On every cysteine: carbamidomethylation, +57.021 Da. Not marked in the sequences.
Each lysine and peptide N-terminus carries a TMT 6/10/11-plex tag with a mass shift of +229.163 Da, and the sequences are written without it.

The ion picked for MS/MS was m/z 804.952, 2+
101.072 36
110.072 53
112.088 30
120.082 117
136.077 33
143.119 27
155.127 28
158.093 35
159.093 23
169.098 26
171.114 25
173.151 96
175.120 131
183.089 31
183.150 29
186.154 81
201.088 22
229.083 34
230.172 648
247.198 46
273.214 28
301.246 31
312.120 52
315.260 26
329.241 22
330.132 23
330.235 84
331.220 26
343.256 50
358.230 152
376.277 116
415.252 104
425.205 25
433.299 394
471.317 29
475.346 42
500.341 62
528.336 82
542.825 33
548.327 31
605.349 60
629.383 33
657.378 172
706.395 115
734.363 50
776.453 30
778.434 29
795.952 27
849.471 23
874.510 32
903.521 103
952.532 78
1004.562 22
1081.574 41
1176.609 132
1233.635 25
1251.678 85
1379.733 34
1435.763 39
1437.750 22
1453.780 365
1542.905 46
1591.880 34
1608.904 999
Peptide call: QGLEFVTGDGK, probability 99%
Formula: C66[13C]8H119N15[15N]2O22
Calculated mass: 1607.8925 Da
Share of listed intensity explained: 67%
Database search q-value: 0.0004
Measured neutral mass: 1607.889 Da
Order not fixed by the main ion series: F5-V6
What each peak is:
101.07  imm. Q
120.08  imm. F
230.17  intact tag
330.24  a1
358.23  b1
376.28  y1
415.25  b2
433.30  y2
500.34  a3
528.34  b3
548.33  y3
605.35  y4
629.38  a4
657.38  b4
706.40  y5
795.95  precursor-H2O 2+
903.52  b6
952.53  y7
1004.56  b7
1081.57  y8
1176.61  b9
1233.64  b10
1251.68  y10
1608.90  precursor

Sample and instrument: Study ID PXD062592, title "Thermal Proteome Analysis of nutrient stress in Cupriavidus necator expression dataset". organism=Cupriavidus necator H16. The proteins were cleaved with trypsin. MS instrument: Q Exactive. Where isotope peaks gave a fragment's charge, it was converted to its singly charged m/z.